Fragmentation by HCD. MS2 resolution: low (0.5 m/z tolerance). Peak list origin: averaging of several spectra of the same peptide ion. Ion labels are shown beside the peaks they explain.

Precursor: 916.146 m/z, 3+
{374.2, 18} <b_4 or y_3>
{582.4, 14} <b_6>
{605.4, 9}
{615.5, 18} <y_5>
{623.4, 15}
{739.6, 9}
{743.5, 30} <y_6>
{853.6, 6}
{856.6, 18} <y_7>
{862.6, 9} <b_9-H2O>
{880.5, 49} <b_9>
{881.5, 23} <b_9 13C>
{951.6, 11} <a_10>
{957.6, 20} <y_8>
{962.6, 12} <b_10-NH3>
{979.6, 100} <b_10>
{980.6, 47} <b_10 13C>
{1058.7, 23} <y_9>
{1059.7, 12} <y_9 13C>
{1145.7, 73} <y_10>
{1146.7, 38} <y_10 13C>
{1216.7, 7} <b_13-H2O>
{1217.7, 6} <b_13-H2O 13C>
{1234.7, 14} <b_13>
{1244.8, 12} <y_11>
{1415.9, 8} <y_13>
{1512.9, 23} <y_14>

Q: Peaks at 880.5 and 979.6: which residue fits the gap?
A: The difference is 99.1, which corresponds to valine (V), residue mass 99.1.

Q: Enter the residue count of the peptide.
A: It has 27 residues.

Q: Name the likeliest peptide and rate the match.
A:
1. SATNHAGQLVPGTPGNVSTTLQQIQAR (99%)

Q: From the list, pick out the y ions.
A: y5, y6, y7, y8, y9, y10, y11, y13 and y14.

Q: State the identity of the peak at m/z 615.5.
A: Ion: y_5. m/z: 615.5. Corresponds to the last 5 residues (QIQAR), charge 1+.

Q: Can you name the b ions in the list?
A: b6, b9, b10 and b13.

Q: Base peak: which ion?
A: Assignment for m/z 979.6: b_10, i.e. the first 10 residues (SATNHAGQLV), charge 1+.